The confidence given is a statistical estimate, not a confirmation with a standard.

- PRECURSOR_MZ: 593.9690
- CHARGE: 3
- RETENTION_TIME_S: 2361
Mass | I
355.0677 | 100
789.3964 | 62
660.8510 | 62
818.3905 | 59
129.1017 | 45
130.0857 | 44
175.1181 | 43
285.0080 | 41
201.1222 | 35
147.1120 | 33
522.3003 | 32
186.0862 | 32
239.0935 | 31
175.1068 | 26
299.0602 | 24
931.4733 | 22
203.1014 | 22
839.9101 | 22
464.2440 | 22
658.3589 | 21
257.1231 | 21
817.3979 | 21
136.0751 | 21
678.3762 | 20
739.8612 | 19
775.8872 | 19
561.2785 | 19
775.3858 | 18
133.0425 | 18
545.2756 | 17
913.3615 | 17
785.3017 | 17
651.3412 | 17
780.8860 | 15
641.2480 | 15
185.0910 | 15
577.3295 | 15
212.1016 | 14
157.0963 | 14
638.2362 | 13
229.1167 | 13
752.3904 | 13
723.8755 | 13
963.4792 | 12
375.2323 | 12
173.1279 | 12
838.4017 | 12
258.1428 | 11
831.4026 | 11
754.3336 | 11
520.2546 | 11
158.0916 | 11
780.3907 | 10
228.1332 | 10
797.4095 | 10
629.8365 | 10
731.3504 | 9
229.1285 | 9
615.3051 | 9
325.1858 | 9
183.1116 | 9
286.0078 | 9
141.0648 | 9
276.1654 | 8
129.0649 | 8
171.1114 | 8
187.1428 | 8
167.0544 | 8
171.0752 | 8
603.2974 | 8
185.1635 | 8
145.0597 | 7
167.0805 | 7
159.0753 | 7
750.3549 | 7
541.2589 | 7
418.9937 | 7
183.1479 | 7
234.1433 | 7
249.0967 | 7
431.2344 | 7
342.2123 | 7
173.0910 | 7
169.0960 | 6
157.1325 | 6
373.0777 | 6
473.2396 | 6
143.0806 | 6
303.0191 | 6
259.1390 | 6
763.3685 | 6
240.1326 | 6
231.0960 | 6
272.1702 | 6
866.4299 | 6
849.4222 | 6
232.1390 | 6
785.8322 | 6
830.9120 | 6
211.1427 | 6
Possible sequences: {"TTVTREEPNTEFVTR": 0.99}
Modifications: none; Molecular formula: C75H122N22O28; Theoretical neutral mass: 1778.8799 Da; Share of listed intensity explained: 25%; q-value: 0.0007; From protein: Junction plakoglobin a (JUP, A0A671TTF4); Residues: 54-68; Measured neutral mass: 1778.885 Da; Stretches of unproven order: T4-E7
Ion assignments:
- y13++, 789.3964
- y1, 175.1181
- y4, 522.3003
- a2, 175.1068
- b2, 203.1014
- y14++, 839.9101
- b7, 817.3979
- y12++, 739.8612
- y5, 651.3412
- y13-NH3++, 780.8860
- b2-H2O, 185.0910
- y6, 752.3904
- y8, 963.4792
- y3, 375.2323
- y14-NH3++, 831.4026
- y1-NH3, 158.0916
- y13-H2O++, 780.3907
- y12-NH3++, 731.3504
- y2, 276.1654
- y8-H2O++, 473.2396
- y2-NH3, 259.1390
- y7, 866.4299
- y14-H2O++, 830.9120

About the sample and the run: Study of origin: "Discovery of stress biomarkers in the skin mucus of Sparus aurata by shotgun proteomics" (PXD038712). The origin of the sample is Sparus aurata. Sample details: material: skin mucus; treatment: hypoxia. Proteins were subjected to digestion with trypsin. The measurements were made on Q Exactive.